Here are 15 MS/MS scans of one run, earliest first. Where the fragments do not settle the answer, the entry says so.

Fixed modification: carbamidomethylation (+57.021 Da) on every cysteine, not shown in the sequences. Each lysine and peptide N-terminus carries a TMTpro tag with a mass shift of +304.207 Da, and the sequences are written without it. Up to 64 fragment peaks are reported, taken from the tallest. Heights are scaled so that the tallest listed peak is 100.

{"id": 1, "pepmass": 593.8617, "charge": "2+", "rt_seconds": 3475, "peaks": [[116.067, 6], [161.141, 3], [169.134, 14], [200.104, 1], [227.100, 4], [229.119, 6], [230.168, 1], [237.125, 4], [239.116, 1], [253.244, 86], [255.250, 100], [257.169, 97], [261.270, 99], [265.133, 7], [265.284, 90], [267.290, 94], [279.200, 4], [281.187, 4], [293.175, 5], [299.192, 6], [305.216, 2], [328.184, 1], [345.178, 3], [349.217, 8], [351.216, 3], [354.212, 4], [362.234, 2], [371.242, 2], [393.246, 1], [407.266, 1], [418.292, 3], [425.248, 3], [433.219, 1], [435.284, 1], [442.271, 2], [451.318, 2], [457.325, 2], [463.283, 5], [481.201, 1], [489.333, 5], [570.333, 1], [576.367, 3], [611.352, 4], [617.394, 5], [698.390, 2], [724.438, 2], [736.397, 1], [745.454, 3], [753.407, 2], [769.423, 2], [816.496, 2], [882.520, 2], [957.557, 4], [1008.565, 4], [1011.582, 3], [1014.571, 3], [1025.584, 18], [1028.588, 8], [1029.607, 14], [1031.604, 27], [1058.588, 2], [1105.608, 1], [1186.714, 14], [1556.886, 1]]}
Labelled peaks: 371.24 = y3 +PVR | 442.27 = y4 +A | 570.33 = y5 +Q | 698.39 = y6 +Q | 769.42 = y7 +A | 418.29 = b1 +L | 489.33 = b2 +A | 617.39 = b3 +Q | 745.45 = b4 +Q | 816.50 = b5 +A | 354.21 = y3-NH3 | 425.25 = y4-NH3 | 1186.71 = parent
Top hit: LAQQAPVR (0.75)

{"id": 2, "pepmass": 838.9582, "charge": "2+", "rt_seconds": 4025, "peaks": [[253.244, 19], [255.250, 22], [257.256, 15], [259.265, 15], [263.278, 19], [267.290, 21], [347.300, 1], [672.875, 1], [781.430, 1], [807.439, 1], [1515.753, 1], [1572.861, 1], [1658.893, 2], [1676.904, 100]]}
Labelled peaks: 781.43 = y5 | 807.44 = b6-H2O | 1676.90 = parent
Top hit: SGTFAGAGESGK (0.60)

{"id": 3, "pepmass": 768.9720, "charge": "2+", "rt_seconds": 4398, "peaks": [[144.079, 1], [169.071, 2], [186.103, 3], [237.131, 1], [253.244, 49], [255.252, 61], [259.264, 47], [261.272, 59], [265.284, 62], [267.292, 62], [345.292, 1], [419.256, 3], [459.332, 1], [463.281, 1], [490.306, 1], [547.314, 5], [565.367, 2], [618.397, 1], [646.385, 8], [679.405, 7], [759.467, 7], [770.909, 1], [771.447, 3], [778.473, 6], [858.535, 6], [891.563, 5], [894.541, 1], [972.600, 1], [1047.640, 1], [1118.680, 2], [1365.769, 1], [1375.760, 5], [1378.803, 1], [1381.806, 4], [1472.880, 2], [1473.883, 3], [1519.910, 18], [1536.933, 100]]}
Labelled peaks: 565.37 = y2 +NK | 679.41 = y3 +N | 778.47 = y4 +V | 891.56 = y5 +I | 1047.64 = y7 +GV | 1118.68 = y8 +A | 419.26 = b1 +N | 547.31 = b3 +AG | 646.39 = b4 +V | 759.47 = b5 +I | 858.54 = b6 +V | 1536.93 = parent
Top hit: NAGVIVNNK (0.90)

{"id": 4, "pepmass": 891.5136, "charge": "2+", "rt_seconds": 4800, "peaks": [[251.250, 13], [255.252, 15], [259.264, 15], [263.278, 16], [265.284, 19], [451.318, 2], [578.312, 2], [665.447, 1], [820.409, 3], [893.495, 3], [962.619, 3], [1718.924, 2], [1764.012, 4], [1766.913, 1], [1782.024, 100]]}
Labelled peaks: 451.32 = y1 +K | 665.45 = y3 +TI | 962.62 = y6 +PTV | 578.31 = b3 +ASD | 820.41 = b5 +NQ | 1782.02 = parent
Top hit: ASDNQPTVTIK (0.90)

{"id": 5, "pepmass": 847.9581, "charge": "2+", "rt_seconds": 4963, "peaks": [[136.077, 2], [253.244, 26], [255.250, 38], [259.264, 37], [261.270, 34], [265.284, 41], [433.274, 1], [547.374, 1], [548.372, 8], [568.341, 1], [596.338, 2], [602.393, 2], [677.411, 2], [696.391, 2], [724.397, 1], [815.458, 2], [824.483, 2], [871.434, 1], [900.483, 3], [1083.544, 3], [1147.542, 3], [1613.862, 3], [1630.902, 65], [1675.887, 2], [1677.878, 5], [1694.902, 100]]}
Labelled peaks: 548.37 = y2 +PK | 677.41 = y3 +E | 824.48 = y4 +F | 433.27 = b1 +Q | 596.34 = b2 +Y | 724.40 = b3 +Q | 871.43 = b4 +M[Oxidation] | 1147.54 = b6 +FE | 1083.54 = b6-CH4SO | 568.34 = a2 | 1694.90 = parent | 136.08 = imm Y
Top hit: QYQM[Oxidation]FEPK (0.90)

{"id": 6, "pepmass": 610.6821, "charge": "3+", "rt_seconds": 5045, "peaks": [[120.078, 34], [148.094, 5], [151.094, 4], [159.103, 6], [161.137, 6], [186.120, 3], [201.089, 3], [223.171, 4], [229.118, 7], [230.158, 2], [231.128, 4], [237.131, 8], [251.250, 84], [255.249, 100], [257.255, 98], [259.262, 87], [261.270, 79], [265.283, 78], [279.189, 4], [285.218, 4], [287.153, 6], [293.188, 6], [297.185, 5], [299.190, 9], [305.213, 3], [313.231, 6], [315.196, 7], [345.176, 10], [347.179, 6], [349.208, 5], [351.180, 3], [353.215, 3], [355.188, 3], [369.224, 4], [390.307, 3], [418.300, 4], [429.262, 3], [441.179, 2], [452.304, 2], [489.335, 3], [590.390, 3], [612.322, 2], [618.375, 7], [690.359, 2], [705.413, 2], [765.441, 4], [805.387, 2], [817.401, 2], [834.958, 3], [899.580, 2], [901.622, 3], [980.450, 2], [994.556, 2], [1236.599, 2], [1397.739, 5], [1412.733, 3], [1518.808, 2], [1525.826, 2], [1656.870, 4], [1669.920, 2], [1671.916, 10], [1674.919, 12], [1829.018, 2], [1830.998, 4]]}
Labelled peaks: 1412.73 = y10 | 418.30 = b1 +L | 489.34 = b2 +A | 618.38 = b3 +E | 765.44 = b4 +F | 994.56 = b7 +ATG | 690.36 = b10++ +NDR | 705.41 = y3-NH3 | 353.22 = y3-NH3++ | 390.31 = a1 | 590.39 = a3 | 120.08 = imm F | 305.21 = tag ion
Top hit: LAEFATGNDRK (0.65)

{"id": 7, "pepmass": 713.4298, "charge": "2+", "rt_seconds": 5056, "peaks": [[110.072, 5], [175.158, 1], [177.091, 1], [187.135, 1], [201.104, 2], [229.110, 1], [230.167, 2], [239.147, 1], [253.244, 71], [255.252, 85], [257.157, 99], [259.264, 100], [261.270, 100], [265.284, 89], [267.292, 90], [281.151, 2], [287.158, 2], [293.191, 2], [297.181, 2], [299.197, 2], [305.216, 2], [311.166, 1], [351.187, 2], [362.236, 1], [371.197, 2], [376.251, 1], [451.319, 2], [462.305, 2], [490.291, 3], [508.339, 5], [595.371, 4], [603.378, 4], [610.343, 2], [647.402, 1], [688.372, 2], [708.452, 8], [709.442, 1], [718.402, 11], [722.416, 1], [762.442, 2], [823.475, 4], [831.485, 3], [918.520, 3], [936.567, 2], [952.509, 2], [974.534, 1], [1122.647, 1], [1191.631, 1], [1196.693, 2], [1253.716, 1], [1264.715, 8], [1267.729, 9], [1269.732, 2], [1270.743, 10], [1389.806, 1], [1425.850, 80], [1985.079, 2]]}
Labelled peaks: 451.32 = y1 +K | 508.34 = y2 +G | 595.37 = y3 +S | 708.45 = y4 +L | 823.48 = y5 +D | 936.57 = y6 +L | 362.24 = b1 +G | 490.29 = b2 +Q | 603.38 = b3 +L | 718.40 = b4 +D | 831.49 = b5 +L | 918.52 = b6 +S | 462.31 = a2 | 1425.85 = parent
Top hit: GQLDLSGK (0.90)

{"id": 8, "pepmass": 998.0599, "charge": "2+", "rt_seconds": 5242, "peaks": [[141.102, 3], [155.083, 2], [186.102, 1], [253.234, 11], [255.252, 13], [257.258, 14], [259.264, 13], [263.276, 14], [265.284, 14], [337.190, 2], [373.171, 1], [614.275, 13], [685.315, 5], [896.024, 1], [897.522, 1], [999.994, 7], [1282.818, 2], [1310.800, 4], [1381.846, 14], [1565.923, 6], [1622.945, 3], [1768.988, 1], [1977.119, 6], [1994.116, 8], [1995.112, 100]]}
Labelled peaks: 373.17 = y4 | 614.28 = y7 +PSG | 685.32 = y8 +A | 1310.80 = b6 | 1381.85 = b7 +A | 1565.92 = b9 +PS | 1622.95 = b10 +G | 896.02 = b12++ +PA | 1995.11 = parent
Top hit: KFQQGIAPSGPAGE (0.90)

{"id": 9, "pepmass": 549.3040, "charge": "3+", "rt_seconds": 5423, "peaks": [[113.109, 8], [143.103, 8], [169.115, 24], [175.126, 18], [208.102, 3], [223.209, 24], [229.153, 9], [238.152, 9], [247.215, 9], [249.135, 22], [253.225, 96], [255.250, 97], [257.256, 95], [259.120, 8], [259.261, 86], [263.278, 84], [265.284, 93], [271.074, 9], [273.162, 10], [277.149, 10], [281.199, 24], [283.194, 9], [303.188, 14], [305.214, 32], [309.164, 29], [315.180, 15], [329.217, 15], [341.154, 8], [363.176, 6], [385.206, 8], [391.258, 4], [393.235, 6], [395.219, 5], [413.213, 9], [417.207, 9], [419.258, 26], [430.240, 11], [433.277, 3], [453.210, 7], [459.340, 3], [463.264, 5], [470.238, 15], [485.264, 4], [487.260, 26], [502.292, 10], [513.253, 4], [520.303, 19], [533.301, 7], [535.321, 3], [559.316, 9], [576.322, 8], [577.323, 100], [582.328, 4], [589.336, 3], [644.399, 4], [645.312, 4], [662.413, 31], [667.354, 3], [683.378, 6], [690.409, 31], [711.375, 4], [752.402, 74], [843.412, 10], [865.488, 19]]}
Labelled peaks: no ion series assigned
Top hit: unidentified

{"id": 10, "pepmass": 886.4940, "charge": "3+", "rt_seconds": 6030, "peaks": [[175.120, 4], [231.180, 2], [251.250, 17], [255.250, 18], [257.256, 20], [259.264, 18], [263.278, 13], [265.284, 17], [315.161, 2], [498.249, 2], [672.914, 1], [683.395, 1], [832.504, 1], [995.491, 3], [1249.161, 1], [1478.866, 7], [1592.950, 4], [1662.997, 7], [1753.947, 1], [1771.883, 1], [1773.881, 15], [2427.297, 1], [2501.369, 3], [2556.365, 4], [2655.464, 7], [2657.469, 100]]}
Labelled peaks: 175.12 = y1 +R | 995.49 = y10 | 498.25 = y10++ | 683.40 = b7++ | 1478.87 = b8 +I | 1663.00 = b10 +LA | 2657.47 = parent
Top hit: SSPEKVEILAPPNGSVPGDR (0.60)

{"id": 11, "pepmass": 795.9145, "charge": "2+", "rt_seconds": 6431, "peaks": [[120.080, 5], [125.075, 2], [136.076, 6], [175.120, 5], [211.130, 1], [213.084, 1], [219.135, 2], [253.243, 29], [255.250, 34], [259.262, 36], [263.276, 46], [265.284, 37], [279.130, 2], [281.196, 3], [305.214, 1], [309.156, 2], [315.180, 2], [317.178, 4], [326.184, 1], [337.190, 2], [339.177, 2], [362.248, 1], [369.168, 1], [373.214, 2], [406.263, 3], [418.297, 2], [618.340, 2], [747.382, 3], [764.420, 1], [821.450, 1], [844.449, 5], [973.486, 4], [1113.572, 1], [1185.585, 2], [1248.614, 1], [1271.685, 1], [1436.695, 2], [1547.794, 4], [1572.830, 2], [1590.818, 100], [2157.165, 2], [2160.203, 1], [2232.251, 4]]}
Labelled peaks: 175.12 = y1 +R | 973.49 = y8 | 1185.59 = y10 +PD | 406.26 = b1 +T | 618.34 = b3 +PD | 747.38 = b4 +E | 844.45 = b5 +P | 1248.61 = b8 +WAF | 326.18 = y3-NH3 | 1590.82 = parent | 120.08 = imm F | 305.21 = tag ion
Top hit: TPDEPWAFPAR (0.75)

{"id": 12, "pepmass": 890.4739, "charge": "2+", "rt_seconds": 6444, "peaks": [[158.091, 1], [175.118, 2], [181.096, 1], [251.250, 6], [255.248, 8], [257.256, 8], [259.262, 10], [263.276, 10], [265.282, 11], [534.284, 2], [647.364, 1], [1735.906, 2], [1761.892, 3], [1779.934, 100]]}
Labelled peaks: 175.12 = y1 +R | 534.28 = b2 +ND | 647.36 = b3 +I | 158.09 = y1-NH3 | 1779.93 = parent
Top hit: NDIAATPTAAMPFR (0.60)

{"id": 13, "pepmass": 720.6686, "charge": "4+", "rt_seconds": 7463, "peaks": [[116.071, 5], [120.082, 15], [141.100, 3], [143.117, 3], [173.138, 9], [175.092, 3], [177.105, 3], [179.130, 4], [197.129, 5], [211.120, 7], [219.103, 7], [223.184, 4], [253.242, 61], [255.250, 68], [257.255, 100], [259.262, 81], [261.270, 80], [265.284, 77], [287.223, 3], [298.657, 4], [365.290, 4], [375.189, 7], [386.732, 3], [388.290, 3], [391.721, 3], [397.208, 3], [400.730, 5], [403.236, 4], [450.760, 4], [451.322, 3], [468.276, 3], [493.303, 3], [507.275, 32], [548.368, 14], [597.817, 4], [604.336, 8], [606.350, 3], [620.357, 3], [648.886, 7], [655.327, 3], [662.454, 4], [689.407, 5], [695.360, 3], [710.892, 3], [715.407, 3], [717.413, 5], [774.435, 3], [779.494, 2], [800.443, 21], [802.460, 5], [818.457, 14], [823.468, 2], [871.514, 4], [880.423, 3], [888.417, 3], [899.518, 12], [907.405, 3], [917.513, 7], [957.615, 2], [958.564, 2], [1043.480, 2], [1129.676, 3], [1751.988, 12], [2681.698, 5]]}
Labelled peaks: 451.32 = y1 +K | 548.37 = y2 +P | 648.89 = y6++ | 507.28 = b2 +SD | 604.34 = b3 +P | 717.41 = b4 +I | 818.46 = b5 +T | 917.51 = b6 +V | 1129.68 = b8 +VL | 800.44 = b5-H2O | 899.52 = b6-H2O
Top hit: SDPITVVLPEEVSKDNPK (0.99)

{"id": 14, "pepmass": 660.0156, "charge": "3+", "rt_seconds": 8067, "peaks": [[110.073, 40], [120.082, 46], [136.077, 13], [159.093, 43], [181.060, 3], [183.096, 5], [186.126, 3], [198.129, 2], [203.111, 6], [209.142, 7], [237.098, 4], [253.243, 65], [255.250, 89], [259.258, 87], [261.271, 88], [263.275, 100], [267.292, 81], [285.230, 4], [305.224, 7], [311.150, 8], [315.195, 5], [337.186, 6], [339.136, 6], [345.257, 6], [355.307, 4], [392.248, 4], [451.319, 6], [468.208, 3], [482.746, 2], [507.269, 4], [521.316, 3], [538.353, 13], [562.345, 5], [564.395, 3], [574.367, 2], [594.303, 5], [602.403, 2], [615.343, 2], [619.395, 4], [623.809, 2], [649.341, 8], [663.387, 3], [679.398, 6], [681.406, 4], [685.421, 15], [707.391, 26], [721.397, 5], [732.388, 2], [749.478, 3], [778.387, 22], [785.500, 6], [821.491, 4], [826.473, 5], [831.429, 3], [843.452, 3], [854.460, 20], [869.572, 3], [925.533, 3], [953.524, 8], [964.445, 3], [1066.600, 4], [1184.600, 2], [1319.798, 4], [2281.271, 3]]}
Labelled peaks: 451.32 = y1 +K | 538.35 = y2 +S | 685.42 = y3 +F | 392.25 = b1 +S | 649.34 = b3 +QE | 778.39 = b4 +E | 521.32 = y2-NH3 | 120.08 = imm F | 159.09 = imm W
Top hit: SQEEWESLFSK (0.65)

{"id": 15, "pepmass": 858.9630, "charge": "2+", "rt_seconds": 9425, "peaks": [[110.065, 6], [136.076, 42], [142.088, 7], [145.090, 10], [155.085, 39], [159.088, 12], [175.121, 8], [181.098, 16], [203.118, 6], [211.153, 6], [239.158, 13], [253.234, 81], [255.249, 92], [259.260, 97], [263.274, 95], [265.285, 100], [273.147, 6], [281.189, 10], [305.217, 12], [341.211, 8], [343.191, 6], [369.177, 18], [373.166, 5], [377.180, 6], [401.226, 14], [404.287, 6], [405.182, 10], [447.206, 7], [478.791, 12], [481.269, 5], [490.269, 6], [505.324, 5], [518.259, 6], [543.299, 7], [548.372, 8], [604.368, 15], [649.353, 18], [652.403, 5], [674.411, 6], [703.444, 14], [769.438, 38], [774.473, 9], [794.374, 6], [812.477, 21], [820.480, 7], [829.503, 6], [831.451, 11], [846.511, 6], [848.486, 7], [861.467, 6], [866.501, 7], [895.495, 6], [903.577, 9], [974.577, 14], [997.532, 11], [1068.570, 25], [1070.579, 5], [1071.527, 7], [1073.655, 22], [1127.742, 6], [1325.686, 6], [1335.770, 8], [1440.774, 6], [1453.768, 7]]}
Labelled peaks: 649.35 = y6 | 404.29 = b1 +V | 505.32 = b2 +T | 769.44 = b4 +YT | 866.50 = b5 +P | 997.53 = b6 +M | 1068.57 = b7 +A | 848.49 = b5-H2O | 136.08 = imm Y
Top hit: VTYTPMAPGSYLI (0.75)

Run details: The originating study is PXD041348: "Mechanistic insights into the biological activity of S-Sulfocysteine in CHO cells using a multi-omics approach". Biological source: Cricetulus griseus. Recorded for this sample: run type: fraction series; strain: CHO-K1 GS; material: cells; extract: tryptic peptides, high pH reversed-phase fraction; fraction: fraction 3. The protease used was trypsin. For these measurements the instrument was timsTOF Pro.